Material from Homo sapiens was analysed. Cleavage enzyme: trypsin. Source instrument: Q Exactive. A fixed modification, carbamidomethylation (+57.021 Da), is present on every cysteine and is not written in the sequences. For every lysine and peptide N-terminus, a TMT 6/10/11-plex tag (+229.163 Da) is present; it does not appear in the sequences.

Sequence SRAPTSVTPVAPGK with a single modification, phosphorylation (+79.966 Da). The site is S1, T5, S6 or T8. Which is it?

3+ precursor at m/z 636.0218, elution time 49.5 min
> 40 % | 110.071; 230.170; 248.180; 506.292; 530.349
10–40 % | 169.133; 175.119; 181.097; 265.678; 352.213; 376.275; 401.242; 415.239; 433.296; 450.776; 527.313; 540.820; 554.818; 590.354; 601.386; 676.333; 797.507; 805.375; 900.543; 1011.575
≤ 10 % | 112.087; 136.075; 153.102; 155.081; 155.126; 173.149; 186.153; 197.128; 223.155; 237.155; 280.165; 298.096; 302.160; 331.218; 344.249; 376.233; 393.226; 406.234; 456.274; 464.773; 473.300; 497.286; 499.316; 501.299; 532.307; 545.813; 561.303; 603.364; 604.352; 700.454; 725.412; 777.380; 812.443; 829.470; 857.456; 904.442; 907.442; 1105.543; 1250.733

The ion evidence from b6^2+ at 415.239, b7^2+ at 464.773 and b6 at 829.470 matches a modified T8 and not a modification on S6. The modification must be on T8, not on T5, to fit b6^2+ at 415.239, b7^2+ at 464.773 and b6 at 829.470. Localization to T8 is in line with b6^2+ at 415.239, b7^2+ at 464.773 and b6 at 829.470; localization to S1 is not. The position is T8, as in SRAPTSVT(ph)PVAPGK.

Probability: 99%
Peak annotations: 112.09 [immonium R-17]; 155.08 [int. PG]; 169.13 [int. PV-28]; 197.13 [int. PV]; 230.17 [intact tag]; 237.16 [b2^2+]; 265.68 [y3^2+]; 376.28 [y1]; 406.23 [b6-18^2+]; 415.24 [b6^2+]; 433.30 [y2]; 456.27 [b2-17]; 464.77 [b7^2+]; 473.30 [b2]; 506.29 [b8-98^2+]; 527.31 [b3-17]; 530.35 [y3]; 554.82 [b9-98^2+]; 601.39 [y4]; 603.36 [prec-98^3+]; 604.35 [b10-98^2+]; 700.45 [y5]; 725.41 [b5-17]; 797.51 [y6]; 812.44 [b6-17]; 829.47 [b6]; 1011.58 [b8-98]